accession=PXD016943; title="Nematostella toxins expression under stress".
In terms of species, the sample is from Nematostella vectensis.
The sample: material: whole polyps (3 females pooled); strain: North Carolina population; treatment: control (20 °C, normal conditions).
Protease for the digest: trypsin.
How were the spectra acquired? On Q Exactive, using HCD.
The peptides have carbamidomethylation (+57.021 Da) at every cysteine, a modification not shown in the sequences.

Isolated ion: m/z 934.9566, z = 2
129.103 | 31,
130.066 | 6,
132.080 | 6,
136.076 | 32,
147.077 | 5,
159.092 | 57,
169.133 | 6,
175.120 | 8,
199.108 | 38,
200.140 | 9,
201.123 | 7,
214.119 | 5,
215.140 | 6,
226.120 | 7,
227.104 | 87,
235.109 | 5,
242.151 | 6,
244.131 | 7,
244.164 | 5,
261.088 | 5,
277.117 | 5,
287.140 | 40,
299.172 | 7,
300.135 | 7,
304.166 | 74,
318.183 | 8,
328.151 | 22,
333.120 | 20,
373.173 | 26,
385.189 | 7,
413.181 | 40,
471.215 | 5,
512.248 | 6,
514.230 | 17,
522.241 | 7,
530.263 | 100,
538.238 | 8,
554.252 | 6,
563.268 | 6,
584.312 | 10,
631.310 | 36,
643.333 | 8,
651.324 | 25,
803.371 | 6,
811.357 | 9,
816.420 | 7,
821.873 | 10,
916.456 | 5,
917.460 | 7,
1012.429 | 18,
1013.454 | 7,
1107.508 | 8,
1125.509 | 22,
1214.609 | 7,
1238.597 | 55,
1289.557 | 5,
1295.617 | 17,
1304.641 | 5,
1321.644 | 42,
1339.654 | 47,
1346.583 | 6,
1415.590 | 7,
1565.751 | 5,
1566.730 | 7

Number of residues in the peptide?
17 amino acid residues.

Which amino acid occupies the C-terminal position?
Valine, i.e. V.

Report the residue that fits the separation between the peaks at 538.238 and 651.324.
The gap equals 113.086 and corresponds to leucine or isoleucine (L/I), which has a residue mass of 113.084.

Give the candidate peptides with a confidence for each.
TNGQHICGGSLITPEWV
Probability correct: 99%

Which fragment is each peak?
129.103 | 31 [none],
130.066 | 6 [none],
132.080 | 6 [none],
136.076 | 32 [none],
147.077 | 5 [none],
159.092 | 57 [W immonium],
169.133 | 6 [none],
175.120 | 8 [none],
199.108 | 38 [internal-TP],
200.140 | 9 [none],
201.123 | 7 [internal-SL],
214.119 | 5 [none],
215.140 | 6 [internal-IT],
226.120 | 7 [none],
227.104 | 87 [internal-PE],
235.109 | 5 [none],
242.151 | 6 [none],
244.131 | 7 [none],
244.164 | 5 [none],
261.088 | 5 [none],
277.117 | 5 [none],
287.140 | 40 [none],
299.172 | 7 [none],
300.135 | 7 [none],
304.166 | 74 [y2],
318.183 | 8 [none],
328.151 | 22 [internal-TPE],
333.120 | 20 [none],
373.173 | 26 [none],
385.189 | 7 [none],
413.181 | 40 [internal-PEW],
471.215 | 5 [none],
512.248 | 6 [y4-H2O],
514.230 | 17 [internal-TPEW],
522.241 | 7 [none],
530.263 | 100 [y4],
538.238 | 8 [b5],
554.252 | 6 [b11-H2O²⁺],
563.268 | 6 [none],
584.312 | 10 [none],
631.310 | 36 [y5],
643.333 | 8 [none],
651.324 | 25 [b6],
803.371 | 6 [none],
811.357 | 9 [b7],
816.420 | 7 [none],
821.873 | 10 [none],
916.456 | 5 [none],
917.460 | 7 [none],
1012.429 | 18 [b10],
1013.454 | 7 [none],
1107.508 | 8 [b11-H2O],
1125.509 | 22 [b11],
1214.609 | 7 [none],
1238.597 | 55 [b12],
1289.557 | 5 [none],
1295.617 | 17 [none],
1304.641 | 5 [none],
1321.644 | 42 [b13-H2O],
1339.654 | 47 [b13],
1346.583 | 6 [none],
1415.590 | 7 [none],
1565.751 | 5 [b15],
1566.730 | 7 [none]